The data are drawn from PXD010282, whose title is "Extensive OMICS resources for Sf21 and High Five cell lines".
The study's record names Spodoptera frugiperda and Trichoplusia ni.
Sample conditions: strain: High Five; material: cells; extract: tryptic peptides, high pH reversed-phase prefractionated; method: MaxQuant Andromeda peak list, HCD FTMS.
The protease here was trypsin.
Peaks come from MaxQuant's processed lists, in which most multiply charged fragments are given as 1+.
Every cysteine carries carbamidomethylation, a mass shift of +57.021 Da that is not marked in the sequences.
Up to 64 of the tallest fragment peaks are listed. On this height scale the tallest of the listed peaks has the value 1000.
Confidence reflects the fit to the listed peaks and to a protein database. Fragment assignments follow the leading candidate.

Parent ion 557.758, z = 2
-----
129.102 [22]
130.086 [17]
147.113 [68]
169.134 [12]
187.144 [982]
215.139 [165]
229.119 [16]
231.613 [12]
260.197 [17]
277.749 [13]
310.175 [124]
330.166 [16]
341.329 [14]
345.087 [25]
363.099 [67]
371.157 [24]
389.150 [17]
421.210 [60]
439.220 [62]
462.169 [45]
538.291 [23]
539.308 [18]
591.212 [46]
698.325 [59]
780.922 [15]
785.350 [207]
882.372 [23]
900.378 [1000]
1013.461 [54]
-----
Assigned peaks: 900.378 y7; 187.144 a2; 785.350 y6; 215.139 b2; 310.175 y2; 147.113 y1; 363.099 internal-DSC; 439.220 y3; 421.210 y3-H2O; 698.325 y5; 1013.461 y8; 462.169 internal-DSCV; 345.087 internal-DSC-H2O; 882.372 y7-H2O; 538.291 y4; 129.102 y1-H2O; 389.150 internal-CVE; 130.086 y1-NH3; 229.119 internal-LD; 330.166 b3
Call: TLDSCVEYK (prob. 99%)
Modified residues: only the fixed ones | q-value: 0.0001 | Residues the ladder does not order: none